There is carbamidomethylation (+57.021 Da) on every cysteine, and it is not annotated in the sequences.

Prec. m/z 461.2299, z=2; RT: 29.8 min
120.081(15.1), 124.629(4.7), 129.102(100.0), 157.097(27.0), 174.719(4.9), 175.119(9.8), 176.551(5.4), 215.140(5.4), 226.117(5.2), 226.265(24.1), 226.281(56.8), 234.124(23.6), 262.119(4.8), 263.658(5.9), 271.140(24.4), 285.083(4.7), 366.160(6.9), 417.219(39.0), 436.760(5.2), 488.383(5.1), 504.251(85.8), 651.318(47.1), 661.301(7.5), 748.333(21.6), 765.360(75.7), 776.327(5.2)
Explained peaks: F immonium (120.081) | a2 (129.102) | b2 (157.097) | y1 (175.119) | int(NF-CO) (234.124) | int(NF) (262.119) | b3 (271.140) | y4 (417.219) | y5 (504.251) | y6 (651.318) | y7-NH3 (748.333) | y7 (765.360)
Interpretation: GVNFSGGQR
Assignment confidence: 99%
Other contenders: none found
Modified residues: none | Chemical formula: C38H60N14O13 | Calculated monoisotopic mass: 920.4464 Da | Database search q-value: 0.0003 | Order not fixed by the main ion series: G1-V2, G6-Q8

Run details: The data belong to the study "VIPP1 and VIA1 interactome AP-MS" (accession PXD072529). The study's record names Synechocystis sp. PCC 6803 and Chlamydomonas reinhardtii. Sample details: extract: co-immunoprecipitation eluate, in-gel trypsin digest. Digest: trypsin. The data were collected using HCD fragmentation.